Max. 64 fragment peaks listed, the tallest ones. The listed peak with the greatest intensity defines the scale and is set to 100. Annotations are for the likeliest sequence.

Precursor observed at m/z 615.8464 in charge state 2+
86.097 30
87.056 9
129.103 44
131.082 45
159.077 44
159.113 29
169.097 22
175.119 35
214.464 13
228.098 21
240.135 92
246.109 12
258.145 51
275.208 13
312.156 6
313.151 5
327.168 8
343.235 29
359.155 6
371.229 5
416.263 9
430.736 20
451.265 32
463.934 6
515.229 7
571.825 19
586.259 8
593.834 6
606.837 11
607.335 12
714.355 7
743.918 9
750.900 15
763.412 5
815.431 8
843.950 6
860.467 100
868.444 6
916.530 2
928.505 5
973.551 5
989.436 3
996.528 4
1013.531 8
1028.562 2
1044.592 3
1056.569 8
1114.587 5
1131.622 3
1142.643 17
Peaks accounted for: 275.208: y_2; 763.412: y_7; 860.467: y_8; 430.736: y_8++; 973.551: y_9; 1044.592: y_10; 1131.622: y_11; 258.145: b_3; 371.229: b_4; 129.103: y_1-H2O; 1114.587: y_11-NH3; 169.097: b_2-H2O; 240.135: b_3-H2O; 159.113: a_2; 343.235: a_4; 606.837: precursor-H2O++; 607.335: precursor-NH3++; 131.082: int(SA-CO); 159.077: int(SA); 313.151: int(PTN); 515.229: int(PTNMA); 86.097: immonium L/I; 87.056: immonium N
Possible sequences:
- VSAIPTNMAAKK	near certain
Mods: none
Chemical formula: C53H95N15O16S
Matched intensity: 68%
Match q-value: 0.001
Protein: Zinc finger RNA-binding protein (Zfr, O88532)
Residues: 485-496
Protein's organism: Mus musculus
Observed mass: 1229.678 Da

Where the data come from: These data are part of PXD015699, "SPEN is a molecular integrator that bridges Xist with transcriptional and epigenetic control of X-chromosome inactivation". Sample: Mus musculus. Recorded for this sample: material: nuclear extract; extract: GFP-trap immunoprecipitate. The enzyme used for digestion was trypsin. Acquisition: HCD on Q Exactive HF-X.